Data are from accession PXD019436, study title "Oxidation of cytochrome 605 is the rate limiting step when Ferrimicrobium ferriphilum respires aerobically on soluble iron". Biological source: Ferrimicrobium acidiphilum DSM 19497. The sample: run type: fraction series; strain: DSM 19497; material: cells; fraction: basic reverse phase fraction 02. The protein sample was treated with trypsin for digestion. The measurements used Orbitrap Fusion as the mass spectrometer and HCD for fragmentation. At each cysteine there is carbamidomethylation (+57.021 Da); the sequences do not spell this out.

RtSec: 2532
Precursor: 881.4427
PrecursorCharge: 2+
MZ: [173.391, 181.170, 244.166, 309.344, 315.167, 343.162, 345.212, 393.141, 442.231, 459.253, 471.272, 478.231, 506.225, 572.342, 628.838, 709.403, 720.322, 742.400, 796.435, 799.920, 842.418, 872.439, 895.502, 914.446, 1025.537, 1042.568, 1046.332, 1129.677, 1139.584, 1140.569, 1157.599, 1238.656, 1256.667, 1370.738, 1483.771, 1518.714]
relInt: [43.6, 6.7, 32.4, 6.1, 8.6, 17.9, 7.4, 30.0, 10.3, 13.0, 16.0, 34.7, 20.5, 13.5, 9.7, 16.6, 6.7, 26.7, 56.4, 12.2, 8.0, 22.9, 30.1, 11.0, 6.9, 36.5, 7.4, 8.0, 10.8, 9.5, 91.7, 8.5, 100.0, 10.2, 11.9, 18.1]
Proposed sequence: YDGGIVDFVSHLNTPK - 0.99
Calculated monoisotopic mass: 1760.8733 Da
Mass error: -1.4 ppm
Bonds covered: 13 of 15
Precursor neutral mass: 1760.871 Da
Stretches of unproven order: P15-K16
Annotation:
mz,ion
1256.667,y11
1157.599,y10
796.435,y7
1042.568,y9
478.231,a5
244.166,y2
895.502,y8
393.141,b4
742.400,y14^2+
872.439,precursor-H2O^2+
506.225,b5
1518.714,b14
343.162,DGGI internal
709.403,y6
572.342,y5
459.253,y4
799.920,y15^2+
1139.584,y10-H2O
442.231,y4-NH3
628.838,y11^2+
1140.569,y10-NH3
1238.656,y11-H2O
345.212,y3
1025.537,y9-NH3
720.322,b7